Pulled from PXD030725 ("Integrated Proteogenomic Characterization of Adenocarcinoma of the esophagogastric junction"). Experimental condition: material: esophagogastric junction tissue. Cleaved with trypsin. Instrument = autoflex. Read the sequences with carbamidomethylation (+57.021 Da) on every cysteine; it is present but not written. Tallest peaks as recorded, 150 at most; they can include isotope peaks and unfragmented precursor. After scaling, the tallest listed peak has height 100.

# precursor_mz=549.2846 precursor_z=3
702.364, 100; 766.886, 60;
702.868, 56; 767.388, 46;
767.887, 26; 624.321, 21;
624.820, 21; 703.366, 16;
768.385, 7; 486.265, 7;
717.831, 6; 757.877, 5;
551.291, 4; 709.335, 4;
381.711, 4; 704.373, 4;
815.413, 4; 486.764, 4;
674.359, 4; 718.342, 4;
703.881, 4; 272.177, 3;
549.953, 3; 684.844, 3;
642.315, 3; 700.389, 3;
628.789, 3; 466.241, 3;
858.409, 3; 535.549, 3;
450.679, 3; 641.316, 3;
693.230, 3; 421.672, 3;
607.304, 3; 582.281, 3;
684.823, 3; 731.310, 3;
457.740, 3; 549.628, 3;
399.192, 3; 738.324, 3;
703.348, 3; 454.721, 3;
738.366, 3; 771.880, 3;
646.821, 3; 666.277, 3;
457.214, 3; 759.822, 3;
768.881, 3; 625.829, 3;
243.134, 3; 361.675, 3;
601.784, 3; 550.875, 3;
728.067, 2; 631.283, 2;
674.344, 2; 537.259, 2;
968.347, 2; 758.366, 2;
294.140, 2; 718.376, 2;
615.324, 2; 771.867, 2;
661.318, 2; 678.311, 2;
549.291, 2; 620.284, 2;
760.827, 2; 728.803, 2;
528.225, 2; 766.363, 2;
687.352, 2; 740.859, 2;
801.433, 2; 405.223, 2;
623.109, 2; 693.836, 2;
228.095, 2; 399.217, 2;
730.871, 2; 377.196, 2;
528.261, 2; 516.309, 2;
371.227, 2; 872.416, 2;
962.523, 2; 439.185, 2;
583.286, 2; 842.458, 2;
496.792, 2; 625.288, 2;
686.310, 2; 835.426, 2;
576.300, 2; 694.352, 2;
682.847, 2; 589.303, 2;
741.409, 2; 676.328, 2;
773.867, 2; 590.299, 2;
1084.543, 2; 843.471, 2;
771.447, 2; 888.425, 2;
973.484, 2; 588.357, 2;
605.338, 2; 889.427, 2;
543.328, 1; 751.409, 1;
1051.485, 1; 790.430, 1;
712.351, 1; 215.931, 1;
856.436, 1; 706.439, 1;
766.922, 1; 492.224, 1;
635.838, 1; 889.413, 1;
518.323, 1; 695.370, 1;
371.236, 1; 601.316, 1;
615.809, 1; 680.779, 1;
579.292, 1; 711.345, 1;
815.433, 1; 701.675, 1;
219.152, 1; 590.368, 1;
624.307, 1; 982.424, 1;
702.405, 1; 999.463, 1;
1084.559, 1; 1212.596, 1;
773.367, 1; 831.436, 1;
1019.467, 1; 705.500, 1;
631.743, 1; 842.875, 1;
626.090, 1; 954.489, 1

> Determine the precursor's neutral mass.
It comes to 1644.832 Da, via (m/z − 1.00728) × 3.

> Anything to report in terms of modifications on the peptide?
Modifications to report: none.

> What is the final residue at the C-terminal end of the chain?
It is arginine (R).

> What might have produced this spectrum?
IEGVFERPSDEVIR (confidence 0.99)

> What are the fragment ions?
- y_4, 516.309
- y_6 +SD, 718.376
- y_7 +P, 815.413
- y_8++ +R, 486.265
- y_10++ +FE, 624.321
- y_12++ +GV, 702.364
- y_13++ +E, 766.886
- b_2 +IE, 243.134
- b_4 +GV, 399.217
- b_7 +FER, 831.436
- y_8-NH3, 954.489
- y_10-H2O++, 615.324
- y_10-NH3++, 615.809
- y_13-H2O++, 757.877
- y_13-NH3++, 758.366
- a_4, 371.227
- prec+++, 549.291
- int(PSDEV), 528.225
- int(PSDEVI), 641.316
- y_8++ M+1, 486.764
- prec+++ M+1, 549.628
- y_10++ M+1, 624.820
- y_12++ M+1, 702.868
- y_12++ M+2, 703.366
- y_13++ M+1, 767.388
- y_13++ M+2, 767.887
- y_13++ M+3, 768.385